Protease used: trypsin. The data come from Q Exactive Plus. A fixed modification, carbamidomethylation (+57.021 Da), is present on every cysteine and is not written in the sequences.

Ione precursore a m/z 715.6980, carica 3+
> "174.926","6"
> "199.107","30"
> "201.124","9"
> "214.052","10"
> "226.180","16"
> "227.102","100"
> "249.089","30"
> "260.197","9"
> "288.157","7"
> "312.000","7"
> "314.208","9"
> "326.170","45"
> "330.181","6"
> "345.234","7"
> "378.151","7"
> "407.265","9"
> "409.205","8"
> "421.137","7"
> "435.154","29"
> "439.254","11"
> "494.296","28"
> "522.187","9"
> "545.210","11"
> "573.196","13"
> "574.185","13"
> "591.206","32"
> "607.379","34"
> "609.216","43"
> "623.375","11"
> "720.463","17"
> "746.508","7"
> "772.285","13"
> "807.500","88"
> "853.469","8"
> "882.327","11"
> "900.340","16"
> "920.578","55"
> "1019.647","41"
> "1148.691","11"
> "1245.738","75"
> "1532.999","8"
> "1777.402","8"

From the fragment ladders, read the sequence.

The neutral mass of the precursor (m/z 715.6980, 3+) is 2144.072 Da.

y series, C-terminal end first, starting from the mass of water plus a proton (19.018):
y2 260.197: +241.179 = possibly K + L/I
y3 407.265: +147.068 = F
y4 494.296: +87.031 = S
y5 607.379: +113.083 = L/I
y6 720.463: +113.084 = L/I
y7 807.500: +87.037 = S
y8 920.578: +113.078 = L/I
y9 1019.647: +99.069 = V
y10 1148.691: +129.044 = E
y11 1245.738: +97.047 = P
Whole peptide (MH+) minus the last y ion: 899.34 = an unread stretch

b series, reading in from the N-terminus, initial value a proton (1.007):
b2 249.089: +248.082 = possibly M(+15.99) + T
b? 435.154: +186.065 = possibly W, or A + D, or E + G
b? 522.187: +87.033 = S
b? 609.216: +87.029 = S
b? 772.285: +163.069 = Y
b? 900.340: +128.055 = Q

So far the sequence reads [248.082][186.065]SSYQPEVLSLLSF[241.179], with masses in place of the unread parts. Leu and Ile weigh the same, so both are written L.

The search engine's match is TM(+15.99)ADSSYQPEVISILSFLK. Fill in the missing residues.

Gap 248.082 -> TM(+15.99) (248.083)
Gap 186.065 -> AD (186.064)
Gap 241.179 -> LK (241.179)
Whole peptide: calculated 2144.071 Da, measured 2144.072.

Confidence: 99%
Marked peaks: 199.107 [int PE-CO], 201.124 [int IS], 227.102 [int PE], 249.089 [b2], 260.197 [y2], 314.208 [int ISI], 326.170 [int PEV], 407.265 [y3], 421.137 [int M(+15.99)ADS], 435.154 [b4], 439.254 [int PEVI], 494.296 [y4], 522.187 [b5], 591.206 [b6-H2O], 607.379 [y5], 609.216 [b6], 623.375 [y11 2+], 720.463 [y6], 772.285 [b7], 807.500 [y7], 882.327 [b8-H2O], 900.340 [b8], 920.578 [y8], 1019.647 [y9], 1148.691 [y10], 1245.738 [y11]